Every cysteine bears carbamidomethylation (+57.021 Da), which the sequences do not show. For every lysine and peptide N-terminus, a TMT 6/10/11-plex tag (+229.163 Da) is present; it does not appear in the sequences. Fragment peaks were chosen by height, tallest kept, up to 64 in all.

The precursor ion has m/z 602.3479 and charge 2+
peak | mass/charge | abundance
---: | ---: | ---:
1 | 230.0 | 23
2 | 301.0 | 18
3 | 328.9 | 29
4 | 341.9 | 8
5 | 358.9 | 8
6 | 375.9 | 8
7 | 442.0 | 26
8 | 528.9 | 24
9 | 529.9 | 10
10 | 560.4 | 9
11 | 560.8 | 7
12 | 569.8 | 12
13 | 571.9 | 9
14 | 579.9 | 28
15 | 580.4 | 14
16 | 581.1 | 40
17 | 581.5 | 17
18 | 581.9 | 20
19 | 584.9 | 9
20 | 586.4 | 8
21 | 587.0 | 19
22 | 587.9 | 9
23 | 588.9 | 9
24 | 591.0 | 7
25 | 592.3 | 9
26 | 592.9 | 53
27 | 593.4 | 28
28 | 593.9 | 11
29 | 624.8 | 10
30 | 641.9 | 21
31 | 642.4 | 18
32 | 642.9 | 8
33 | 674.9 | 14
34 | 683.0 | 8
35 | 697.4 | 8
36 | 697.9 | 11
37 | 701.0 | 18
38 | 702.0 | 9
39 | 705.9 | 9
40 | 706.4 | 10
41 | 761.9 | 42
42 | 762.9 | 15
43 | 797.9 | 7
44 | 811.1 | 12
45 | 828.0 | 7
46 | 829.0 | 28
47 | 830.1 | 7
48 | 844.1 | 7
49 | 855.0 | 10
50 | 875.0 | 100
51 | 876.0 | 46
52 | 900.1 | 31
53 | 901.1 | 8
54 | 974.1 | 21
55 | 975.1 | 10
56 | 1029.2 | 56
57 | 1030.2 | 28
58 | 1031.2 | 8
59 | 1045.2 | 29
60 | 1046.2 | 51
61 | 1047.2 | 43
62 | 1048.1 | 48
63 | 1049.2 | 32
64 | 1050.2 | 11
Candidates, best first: {"VLSATQAER": "almost certain, 98%"}
Formula: C48[13C]4H91N14[15N]O17; Share of listed intensity explained: 44%; Bond coverage: 7 of 8; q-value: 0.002; Protein match: Semaphorin-3B (SEMA3B, Q13214); Position in protein: 662-670; Protein's organism: Homo sapiens; Neutral mass: 1202.681 Da
Peak identities:
674.9	y6
761.9	y7
875.0	y8
328.9	b1
442.0	b2
528.9	b3
701.0	b5
829.0	b6
900.1	b7
1029.2	b8
683.0	b5-H2O
811.1	b6-H2O
592.9	precursor-H2O²⁺
529.9	b3+i
702.0	b5+i
762.9	y7+i
830.1	b6+i
876.0	y8+i
901.1	b7+i
1030.2	b8+i

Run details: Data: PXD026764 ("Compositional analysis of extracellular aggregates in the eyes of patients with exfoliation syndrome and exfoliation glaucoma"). Source species: Homo sapiens. Sample details: material: lens capsule; fraction: 21% acetonitrile elution step. Protease used: trypsin. Instrument = Orbitrap Fusion; fragmentation = CID. The fragment scans are low resolution (about ±0.5 m/z).